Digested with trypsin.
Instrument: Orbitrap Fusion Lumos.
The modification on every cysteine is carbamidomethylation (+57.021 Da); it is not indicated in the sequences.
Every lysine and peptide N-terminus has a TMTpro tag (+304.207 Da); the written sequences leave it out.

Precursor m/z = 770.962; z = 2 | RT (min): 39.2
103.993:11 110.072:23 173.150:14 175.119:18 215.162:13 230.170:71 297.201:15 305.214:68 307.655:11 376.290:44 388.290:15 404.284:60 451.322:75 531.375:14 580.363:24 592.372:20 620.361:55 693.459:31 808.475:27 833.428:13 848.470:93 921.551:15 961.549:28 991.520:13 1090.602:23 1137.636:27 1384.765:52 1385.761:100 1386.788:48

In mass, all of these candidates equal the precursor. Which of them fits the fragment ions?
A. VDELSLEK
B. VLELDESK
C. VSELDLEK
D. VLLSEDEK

C, namely VSELDLEK. Matching the b and y ions to the spectrum gives 8 for A, 4 for B, 10 for C and 6 for D.

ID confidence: confident
Peak identities: 848.470: b5, 451.322: y1, 305.214: intact tag, 404.284: b1, 620.361: b3, 376.290: a1, 961.549: b6, 808.475: y4, 1137.636: y7, 580.363: y2, 1090.602: b7, 592.372: a3, 921.551: y5